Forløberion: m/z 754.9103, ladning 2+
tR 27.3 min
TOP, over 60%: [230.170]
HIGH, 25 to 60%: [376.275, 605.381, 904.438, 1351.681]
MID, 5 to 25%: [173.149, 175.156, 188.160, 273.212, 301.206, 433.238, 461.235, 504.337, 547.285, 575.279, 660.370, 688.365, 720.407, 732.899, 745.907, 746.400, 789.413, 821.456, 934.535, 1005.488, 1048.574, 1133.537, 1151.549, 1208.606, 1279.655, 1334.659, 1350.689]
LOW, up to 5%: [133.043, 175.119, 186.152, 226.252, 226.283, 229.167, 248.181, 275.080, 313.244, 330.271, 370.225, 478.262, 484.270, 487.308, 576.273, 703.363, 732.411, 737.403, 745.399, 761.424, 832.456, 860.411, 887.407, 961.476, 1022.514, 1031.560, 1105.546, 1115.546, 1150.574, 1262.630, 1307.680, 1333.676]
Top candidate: [TMT6plex]-AC[Carbamidomethyl]NLTDTQK[TMT6plex]
ID confidence: confident
Mods: a TMT 6/10/11-plex tag on the N-terminus, carbamidomethylation on C2 and a TMT 6/10/11-plex tag on K9 | Mass error: -0.6 ppm | Matched intensity: 72% | Bonds covered: 8 of 8 | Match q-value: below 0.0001 | Source protein: Lysine-specific demethylase 3B (KDM3B, Q7LBC6) | Protein positions: 1356-1364 | Stretches of unproven order: none
Matched peaks: {"376.275": "y1", "504.337": "y2", "605.381": "y3", "720.407": "y4", "821.456": "y5", "934.535": "y6", "1048.574": "y7", "1208.606": "y8", "301.206": "b1", "461.235": "b2", "575.279": "b3", "688.365": "b4", "789.413": "b5", "904.438": "b6", "1005.488": "b7", "1133.537": "b8", "487.308": "y2-NH3", "1031.560": "y7-NH3", "887.407": "b6-NH3", "1115.546": "b8-H2O", "273.212": "a1", "433.238": "a2", "547.285": "a3", "660.370": "a4", "1105.546": "a8", "745.907": "parent-H2O^2", "746.400": "parent-NH3^2", "275.080": "internal C[Carbamidomethyl]N", "133.043": "imm(C(cam))", "230.170": "whole tag"}

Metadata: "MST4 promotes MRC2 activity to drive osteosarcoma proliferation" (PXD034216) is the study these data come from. Sample origin: Homo sapiens. Conditions of this sample: strain: SaOS-2; material: osteosarcoma cells; tmt mix: MST4 overexpression and empty vector control, three replicates each. Digestion was done with trypsin. Instrument: Orbitrap Fusion, HCD.